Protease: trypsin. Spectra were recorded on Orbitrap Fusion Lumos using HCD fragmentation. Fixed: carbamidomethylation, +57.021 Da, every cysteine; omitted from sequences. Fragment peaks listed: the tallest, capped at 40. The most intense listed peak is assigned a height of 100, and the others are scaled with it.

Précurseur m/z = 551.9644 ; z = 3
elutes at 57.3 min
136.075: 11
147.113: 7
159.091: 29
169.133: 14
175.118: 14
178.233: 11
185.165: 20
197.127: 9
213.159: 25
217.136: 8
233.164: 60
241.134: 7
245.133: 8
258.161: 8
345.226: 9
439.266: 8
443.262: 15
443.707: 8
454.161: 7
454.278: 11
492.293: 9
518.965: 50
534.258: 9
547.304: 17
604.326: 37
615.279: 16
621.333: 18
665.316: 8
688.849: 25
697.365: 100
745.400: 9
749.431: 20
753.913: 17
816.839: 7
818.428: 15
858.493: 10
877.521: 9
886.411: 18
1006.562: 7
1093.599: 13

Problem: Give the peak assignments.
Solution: imm. W (159.091), y1 (175.118), a2 (233.164), y3 (345.226), y7++ (439.266), y4 (492.293), y9++ (547.304), y10++ (604.326), y5 (621.333), y11-NH3++ (688.849), y11++ (697.365), y12-NH3++ (745.400), y6 (749.431), y12++ (753.913), y7 (877.521), y8 (1006.562), y9 (1093.599)

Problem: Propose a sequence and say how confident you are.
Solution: FIWNSEKKEFLGR
Match probability: 99%

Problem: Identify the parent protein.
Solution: Sodium/potassium-transporting ATPase subunit beta-1 (Atp1b1, P14094), residues 15 to 27.

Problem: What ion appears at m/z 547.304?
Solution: m/z 547.304 is identified as y9++, representing the last 9 residues (SEKKEFLGR), charge 2+.